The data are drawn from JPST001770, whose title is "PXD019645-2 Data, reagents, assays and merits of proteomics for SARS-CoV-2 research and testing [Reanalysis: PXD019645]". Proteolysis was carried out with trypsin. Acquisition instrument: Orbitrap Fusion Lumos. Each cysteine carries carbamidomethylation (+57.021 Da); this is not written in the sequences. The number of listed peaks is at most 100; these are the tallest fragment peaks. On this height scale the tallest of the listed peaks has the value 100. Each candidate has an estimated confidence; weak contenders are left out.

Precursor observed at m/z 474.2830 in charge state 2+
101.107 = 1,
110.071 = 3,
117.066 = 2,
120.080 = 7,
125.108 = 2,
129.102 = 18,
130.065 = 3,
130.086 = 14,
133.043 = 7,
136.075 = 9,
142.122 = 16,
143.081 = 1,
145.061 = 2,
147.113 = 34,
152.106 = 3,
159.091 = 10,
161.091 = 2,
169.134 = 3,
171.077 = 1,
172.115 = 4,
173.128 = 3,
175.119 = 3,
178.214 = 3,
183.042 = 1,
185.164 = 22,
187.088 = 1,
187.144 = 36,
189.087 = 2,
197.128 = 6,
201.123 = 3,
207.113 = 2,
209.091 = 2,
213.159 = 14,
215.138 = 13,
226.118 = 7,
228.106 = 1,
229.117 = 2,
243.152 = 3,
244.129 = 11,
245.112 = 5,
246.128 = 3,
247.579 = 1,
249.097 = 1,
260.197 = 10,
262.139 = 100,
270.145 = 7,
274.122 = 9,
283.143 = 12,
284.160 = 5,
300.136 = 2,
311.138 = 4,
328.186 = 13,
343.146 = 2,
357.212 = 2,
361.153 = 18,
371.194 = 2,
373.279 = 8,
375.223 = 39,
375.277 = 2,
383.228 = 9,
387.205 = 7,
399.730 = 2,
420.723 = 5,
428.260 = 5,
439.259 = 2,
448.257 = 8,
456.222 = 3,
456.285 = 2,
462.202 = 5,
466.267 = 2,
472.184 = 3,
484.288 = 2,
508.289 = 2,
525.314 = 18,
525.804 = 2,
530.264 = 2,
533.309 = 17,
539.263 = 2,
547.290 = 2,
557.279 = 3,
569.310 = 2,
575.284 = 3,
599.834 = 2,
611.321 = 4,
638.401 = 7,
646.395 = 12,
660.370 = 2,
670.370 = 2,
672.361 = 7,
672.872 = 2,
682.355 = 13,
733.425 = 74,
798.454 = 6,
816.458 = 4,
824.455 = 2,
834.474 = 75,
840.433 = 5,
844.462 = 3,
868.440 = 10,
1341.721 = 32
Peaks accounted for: 147.11: y1+, 260.20: y2+, 373.28: y3+, 533.31: y4+, 646.40: y5+, 733.43: y6+, 834.47: y7+, 215.14: b2+, 575.28: b5+, 129.10: y1-H2O+, 130.09: y1-NH3+, 816.46: y7-H2O+, 197.13: b2-H2O+, 284.16: b3-H2O+, 557.28: b5-H2O+, 187.14: a2+, 547.29: a5+, 361.15: internal SLC, 387.21: internal LCL, 462.20: internal TSLC, 101.11: K immonium, 133.04: C(cam) immonium
Top candidate: ITSLCLLK, probability 99%
Formula: C42H78N10O12S
Explained intensity: 42%
Bond coverage: 7 of 7
Precursor neutral mass: 946.551 Da
Residues the ladder does not order: none